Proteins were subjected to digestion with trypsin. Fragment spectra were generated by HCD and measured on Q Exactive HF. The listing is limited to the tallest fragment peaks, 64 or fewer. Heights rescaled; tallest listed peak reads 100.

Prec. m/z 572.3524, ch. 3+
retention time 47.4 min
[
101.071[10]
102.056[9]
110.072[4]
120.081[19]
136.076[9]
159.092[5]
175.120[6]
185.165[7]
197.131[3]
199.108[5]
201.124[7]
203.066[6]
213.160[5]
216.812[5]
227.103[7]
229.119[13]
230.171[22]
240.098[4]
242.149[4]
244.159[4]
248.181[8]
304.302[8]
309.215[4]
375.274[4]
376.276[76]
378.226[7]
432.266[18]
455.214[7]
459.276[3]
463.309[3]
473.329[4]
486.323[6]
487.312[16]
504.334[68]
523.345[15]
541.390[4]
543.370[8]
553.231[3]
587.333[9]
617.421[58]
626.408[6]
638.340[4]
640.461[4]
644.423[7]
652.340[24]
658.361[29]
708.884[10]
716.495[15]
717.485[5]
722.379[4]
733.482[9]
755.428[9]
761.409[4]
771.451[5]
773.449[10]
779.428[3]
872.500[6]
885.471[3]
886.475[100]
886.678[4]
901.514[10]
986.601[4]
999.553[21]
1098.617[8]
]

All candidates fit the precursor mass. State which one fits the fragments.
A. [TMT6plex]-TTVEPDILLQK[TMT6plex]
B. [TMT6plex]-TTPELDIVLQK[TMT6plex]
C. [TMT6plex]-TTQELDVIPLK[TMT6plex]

Result: B, [TMT6plex]-TTPELDIVLQK[TMT6plex]. How many b and y ions does each candidate match? 6 for A, 11 for B and 2 for C.

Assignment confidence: very high, 99%
Peak identities: 101.071 immonium Q, 102.056 immonium E, 185.165 internal-IV-CO, 199.108 internal-TP, 201.124 internal-LD-CO, 213.160 internal-IV, 227.103 internal-PE, 229.119 internal-LD, 230.171 tag ion, 242.149 internal-LQ, 244.159 y2-NH3++, 309.215 y3++, 376.276 y1+, 432.266 b2+, 455.214 internal-PELD, 486.323 y2-H2O+, 487.312 y2-NH3+, 504.334 y2+, 617.421 y3+, 658.361 b4+, 716.495 y4+, 771.451 b5+, 886.475 b6+, 999.553 b7+, 1098.617 b8+